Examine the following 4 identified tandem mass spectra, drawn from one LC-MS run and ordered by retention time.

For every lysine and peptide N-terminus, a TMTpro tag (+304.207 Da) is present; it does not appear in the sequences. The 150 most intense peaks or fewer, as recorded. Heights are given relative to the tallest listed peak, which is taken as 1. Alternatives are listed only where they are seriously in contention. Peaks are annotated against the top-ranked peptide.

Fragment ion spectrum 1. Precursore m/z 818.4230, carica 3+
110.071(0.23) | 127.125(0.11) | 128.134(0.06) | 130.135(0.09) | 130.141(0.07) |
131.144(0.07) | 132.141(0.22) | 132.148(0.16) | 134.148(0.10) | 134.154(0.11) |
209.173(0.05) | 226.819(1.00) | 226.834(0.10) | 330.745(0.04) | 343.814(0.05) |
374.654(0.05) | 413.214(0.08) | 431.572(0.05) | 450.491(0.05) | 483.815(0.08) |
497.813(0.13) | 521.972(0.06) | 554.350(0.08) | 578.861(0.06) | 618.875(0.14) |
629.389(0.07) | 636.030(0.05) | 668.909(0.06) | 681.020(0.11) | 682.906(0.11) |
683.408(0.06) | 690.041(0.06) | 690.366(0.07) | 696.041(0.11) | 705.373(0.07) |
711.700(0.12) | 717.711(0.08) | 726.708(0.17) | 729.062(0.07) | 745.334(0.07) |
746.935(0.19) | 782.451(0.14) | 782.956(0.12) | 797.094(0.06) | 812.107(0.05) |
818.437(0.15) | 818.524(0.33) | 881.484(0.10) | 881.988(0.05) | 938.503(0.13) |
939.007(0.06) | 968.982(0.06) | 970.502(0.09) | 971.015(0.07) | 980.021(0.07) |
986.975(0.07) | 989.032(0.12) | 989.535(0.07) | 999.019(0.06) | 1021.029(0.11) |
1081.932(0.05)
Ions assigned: 413.214 -> y4 | 497.813 -> b3 2+ | 554.350 -> b4 2+ | 618.875 -> b5 2+ | 682.906 -> b6 2+ | 746.935 -> b7 2+ | 782.451 -> b8 2+ | 970.502 -> b11 2+ | 1021.029 -> b12 2+ | 797.094 -> precursor-CH4SO 3+ | 110.071 -> immonium H | 127.125 -> reporter ion | 128.134 -> reporter ion | 130.135 -> reporter ion | 130.141 -> reporter ion | 131.144 -> reporter ion | 132.141 -> reporter ion | 132.148 -> reporter ion | 134.148 -> reporter ion | 134.154 -> reporter ion | 683.408 -> b6 2+ M+1 | 782.956 -> b8 2+ M+1
First choice: QKELEQQAM[Oxidation]DNTHVGT
Reliability: 99%
Calculated mass: 2452.2513 Da; Error: -1.7 ppm; Stretches of unproven order: Q1-E3, M9-N11, H13-T16

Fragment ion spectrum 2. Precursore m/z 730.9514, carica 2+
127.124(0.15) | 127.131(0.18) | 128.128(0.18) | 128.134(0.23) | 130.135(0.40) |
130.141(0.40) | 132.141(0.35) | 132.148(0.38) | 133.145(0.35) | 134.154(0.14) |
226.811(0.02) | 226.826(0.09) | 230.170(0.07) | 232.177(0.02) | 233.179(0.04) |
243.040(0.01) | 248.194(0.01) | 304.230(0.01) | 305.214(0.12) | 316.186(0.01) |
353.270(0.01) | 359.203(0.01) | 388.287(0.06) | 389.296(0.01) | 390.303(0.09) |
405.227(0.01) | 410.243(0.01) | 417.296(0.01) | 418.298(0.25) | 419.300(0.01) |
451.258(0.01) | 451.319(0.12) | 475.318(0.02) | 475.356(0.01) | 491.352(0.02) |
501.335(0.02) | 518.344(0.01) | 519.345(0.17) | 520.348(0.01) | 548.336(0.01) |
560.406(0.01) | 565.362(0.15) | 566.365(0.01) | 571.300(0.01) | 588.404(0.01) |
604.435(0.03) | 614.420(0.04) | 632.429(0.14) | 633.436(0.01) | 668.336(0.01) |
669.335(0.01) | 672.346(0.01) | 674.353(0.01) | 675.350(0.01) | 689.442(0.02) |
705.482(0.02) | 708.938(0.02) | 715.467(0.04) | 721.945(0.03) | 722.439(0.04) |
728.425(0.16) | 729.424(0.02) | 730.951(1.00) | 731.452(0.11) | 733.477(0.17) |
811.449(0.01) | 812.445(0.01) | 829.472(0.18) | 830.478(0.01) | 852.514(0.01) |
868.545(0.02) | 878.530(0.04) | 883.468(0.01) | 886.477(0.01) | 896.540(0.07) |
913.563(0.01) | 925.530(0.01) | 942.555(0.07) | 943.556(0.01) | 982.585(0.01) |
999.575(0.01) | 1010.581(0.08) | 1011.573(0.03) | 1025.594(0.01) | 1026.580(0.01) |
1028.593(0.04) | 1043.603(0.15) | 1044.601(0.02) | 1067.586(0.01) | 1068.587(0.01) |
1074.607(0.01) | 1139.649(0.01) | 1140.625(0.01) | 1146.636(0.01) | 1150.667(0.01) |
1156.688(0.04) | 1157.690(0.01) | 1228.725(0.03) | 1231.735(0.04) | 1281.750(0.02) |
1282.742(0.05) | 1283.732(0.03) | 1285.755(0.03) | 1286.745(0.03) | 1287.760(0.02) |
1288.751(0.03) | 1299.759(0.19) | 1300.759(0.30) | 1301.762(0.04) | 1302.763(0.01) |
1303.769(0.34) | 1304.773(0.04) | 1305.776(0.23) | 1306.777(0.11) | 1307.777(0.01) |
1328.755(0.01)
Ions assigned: 451.319 -> y1 | 565.362 -> y2 | 728.425 -> y3 | 829.472 -> y4 | 942.555 -> y5 | 1043.603 -> y6 | 418.298 -> b1 | 519.345 -> b2 | 632.429 -> b3 | 733.477 -> b4 | 896.540 -> b5 | 1010.581 -> b6 | 548.336 -> y2-NH3 | 812.445 -> y4-NH3 | 925.530 -> y5-NH3 | 1025.594 -> y6-H2O | 1026.580 -> y6-NH3 | 501.335 -> b2-H2O | 614.420 -> b3-H2O | 715.467 -> b4-H2O | 878.530 -> b5-H2O | 390.303 -> a1 | 491.352 -> a2 | 604.435 -> a3 | 705.482 -> a4 | 868.545 -> a5 | 982.585 -> a6 | 721.945 -> precursor-H2O 2+ | 722.439 -> precursor-NH3 2+ | 730.951 -> precursor 2+ | 316.186 -> TLT internal | 305.214 -> tag ion | 127.124 -> reporter ion | 127.131 -> reporter ion | 128.128 -> reporter ion | 128.134 -> reporter ion | 130.135 -> reporter ion | 130.141 -> reporter ion | 132.141 -> reporter ion | 132.148 -> reporter ion | 133.145 -> reporter ion | 134.154 -> reporter ion | 419.300 -> b1 M+1 | 520.348 -> b2 M+1 | 566.365 -> y2 M+1 | 633.436 -> b3 M+1 | 729.424 -> y3 M+1 | 731.452 -> precursor 2+ M+1 | 830.478 -> y4 M+1 | 943.556 -> y5 M+1 | 1044.601 -> y6 M+1
First choice: LTLTYNK
Reliability: 99%
Calculated mass: 1459.8896 Da; Error: -0.9 ppm; Stretches of unproven order: none

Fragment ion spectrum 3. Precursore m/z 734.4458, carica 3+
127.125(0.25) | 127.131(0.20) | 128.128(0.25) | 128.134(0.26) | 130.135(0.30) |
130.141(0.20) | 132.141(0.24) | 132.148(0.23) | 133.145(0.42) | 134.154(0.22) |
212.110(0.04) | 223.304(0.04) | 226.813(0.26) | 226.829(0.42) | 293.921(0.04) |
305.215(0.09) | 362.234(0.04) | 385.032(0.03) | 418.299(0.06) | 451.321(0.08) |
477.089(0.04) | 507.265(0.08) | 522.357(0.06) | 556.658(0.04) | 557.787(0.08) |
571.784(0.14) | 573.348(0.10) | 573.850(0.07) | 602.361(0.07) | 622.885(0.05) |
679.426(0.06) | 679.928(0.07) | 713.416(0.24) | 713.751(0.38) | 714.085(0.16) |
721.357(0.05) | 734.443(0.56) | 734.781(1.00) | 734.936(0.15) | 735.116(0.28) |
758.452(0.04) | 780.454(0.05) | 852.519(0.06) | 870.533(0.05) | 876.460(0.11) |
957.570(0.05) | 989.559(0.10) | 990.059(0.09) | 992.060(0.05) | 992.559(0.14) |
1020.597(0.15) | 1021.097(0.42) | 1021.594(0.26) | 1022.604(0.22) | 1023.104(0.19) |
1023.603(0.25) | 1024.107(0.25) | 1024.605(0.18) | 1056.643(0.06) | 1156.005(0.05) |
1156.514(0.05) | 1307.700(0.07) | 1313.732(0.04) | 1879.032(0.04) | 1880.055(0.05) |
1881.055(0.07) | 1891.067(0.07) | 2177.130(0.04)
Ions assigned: 602.361 -> y6 | 957.570 -> y9 | 1056.643 -> y10 | 362.234 -> b1 | 573.348 -> b5 2+ | 622.885 -> b6 2+ | 679.426 -> b7 2+ | 734.443 -> precursor 3+ | 305.215 -> tag ion | 127.125 -> reporter ion | 127.131 -> reporter ion | 128.128 -> reporter ion | 128.134 -> reporter ion | 130.135 -> reporter ion | 130.141 -> reporter ion | 132.141 -> reporter ion | 132.148 -> reporter ion | 133.145 -> reporter ion | 134.154 -> reporter ion | 573.850 -> b5 2+ M+1 | 679.928 -> b7 2+ M+1 | 734.781 -> precursor 3+ M+1 | 735.116 -> precursor 3+ M+2
First choice: GHVKDVILEVTGGIR
Reliability: 90%
Calculated mass: 2200.3189 Da; Error: -1.5 ppm; Stretches of unproven order: H2-D5, L8-E9, V10-R15

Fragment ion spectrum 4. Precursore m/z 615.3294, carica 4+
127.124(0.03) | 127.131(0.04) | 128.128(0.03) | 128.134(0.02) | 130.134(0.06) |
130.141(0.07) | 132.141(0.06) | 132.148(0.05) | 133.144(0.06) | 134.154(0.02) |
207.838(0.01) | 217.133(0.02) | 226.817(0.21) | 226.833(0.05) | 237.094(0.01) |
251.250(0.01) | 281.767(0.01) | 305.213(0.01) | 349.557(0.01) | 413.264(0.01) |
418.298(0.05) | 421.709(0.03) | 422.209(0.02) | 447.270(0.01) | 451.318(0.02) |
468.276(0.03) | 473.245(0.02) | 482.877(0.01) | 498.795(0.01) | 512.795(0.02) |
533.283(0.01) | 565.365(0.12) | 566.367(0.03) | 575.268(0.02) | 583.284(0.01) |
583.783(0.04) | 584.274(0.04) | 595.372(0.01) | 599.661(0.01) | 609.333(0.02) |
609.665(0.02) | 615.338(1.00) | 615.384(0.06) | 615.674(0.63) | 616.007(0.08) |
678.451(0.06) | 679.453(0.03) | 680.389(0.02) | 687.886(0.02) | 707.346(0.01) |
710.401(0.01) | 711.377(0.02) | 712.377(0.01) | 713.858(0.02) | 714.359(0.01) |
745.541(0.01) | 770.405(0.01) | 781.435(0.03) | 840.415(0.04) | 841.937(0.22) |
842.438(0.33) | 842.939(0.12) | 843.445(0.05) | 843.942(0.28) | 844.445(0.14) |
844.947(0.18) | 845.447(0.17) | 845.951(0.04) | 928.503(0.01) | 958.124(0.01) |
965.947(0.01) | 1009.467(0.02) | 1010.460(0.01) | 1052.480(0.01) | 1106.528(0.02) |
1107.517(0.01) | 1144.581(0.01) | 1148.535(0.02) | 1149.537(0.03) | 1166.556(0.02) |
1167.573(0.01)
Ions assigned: 451.318 -> y1 | 595.372 -> y3 | 710.401 -> y4 | 781.435 -> y5 | 928.503 -> y6 | 533.283 -> y7 2+ | 687.886 -> y10 2+ | 468.276 -> b1 | 711.377 -> b3 | 840.415 -> b4 | 305.213 -> tag ion | 127.124 -> reporter ion | 127.131 -> reporter ion | 128.128 -> reporter ion | 128.134 -> reporter ion | 130.134 -> reporter ion | 130.141 -> reporter ion | 132.141 -> reporter ion | 132.148 -> reporter ion | 133.144 -> reporter ion | 134.154 -> reporter ion | 712.377 -> b3 M+1
First choice: YWGEPFPIVHFADGSK
Reliability: 90%
Calculated mass: 2457.2978 Da; Error: -3.8 ppm; Stretches of unproven order: W2-G3, P5-F6, P7-V9, G14-S15

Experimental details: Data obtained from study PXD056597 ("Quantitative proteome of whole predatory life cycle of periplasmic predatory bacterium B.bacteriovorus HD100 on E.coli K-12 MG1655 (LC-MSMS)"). Species of origin: Bdellovibrio bacteriovorus HD100. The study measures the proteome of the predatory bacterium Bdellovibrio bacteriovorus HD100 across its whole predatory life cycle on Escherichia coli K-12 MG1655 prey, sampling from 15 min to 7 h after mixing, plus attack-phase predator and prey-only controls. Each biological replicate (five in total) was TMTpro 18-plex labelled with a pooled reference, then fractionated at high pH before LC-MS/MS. Conditions of this sample: strain: HD100 and K-12 MG1655; material: cell pellet; genotype: wild type; medium: Ca/HEPES buffer. Peptides were generated by digestion with trypsin. The spectra were recorded on Orbitrap Fusion Lumos.